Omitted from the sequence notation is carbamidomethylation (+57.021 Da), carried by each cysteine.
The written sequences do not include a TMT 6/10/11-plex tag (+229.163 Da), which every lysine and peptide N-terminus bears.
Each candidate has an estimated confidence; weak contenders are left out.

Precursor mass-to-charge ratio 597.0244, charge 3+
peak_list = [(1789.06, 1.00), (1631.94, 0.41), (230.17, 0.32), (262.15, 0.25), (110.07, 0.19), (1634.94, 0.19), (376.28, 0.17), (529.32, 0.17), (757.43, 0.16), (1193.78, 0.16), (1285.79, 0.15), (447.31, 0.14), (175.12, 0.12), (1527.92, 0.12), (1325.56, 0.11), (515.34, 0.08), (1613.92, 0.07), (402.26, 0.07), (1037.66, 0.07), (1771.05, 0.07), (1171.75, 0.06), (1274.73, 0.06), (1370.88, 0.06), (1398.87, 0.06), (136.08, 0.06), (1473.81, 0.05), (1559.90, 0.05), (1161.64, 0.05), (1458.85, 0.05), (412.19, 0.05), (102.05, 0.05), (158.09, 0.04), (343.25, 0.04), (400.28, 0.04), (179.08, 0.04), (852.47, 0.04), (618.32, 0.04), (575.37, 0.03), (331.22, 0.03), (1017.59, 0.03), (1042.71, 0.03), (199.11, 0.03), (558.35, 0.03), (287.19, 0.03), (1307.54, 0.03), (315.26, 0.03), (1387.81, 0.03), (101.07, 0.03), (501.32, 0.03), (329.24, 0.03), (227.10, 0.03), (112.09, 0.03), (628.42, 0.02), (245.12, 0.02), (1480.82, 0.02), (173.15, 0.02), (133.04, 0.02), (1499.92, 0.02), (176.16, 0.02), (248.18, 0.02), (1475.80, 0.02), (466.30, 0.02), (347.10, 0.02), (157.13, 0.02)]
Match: TAILGKENLESR
P(correct): 99%
Modified residues: only the fixed ones
Molecular formula: C72[13C]8H139N19[15N]2O24
Monoisotopic mass: 1788.0511 Da
Mass error: +0.2 ppm
Bonds covered: 10 of 11
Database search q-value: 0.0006
Taxon: Homo sapiens
Fragment matches: {"immonium E": 102.05, "immonium R-NH3": 112.09, "y1-NH3": 158.09, "y1": 175.12, "intact tag": 230.17, "y2-NH3": 245.12, "y2": 262.15, "b1": 331.22, "b2": 402.26, "b3": 515.34, "y5": 618.32, "b4": 628.42, "b6": 1042.71, "y8": 1161.64, "b7": 1171.75, "y9": 1274.73, "b8": 1285.79, "a9": 1370.88, "y10": 1387.81, "b9": 1398.87, "y11": 1458.85, "a10": 1499.92, "b10": 1527.92, "p": 1789.06}

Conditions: Taxonomy: Homo sapiens. Conditions of this sample: material: esophageal biopsy; multiplexed: Barrett's esophagus, paired adjacent normal and non-Barrett's control biopsies. Protease: trypsin. The instrument used was Q Exactive HF-X. Note that fragments of known charge are reported as if singly charged.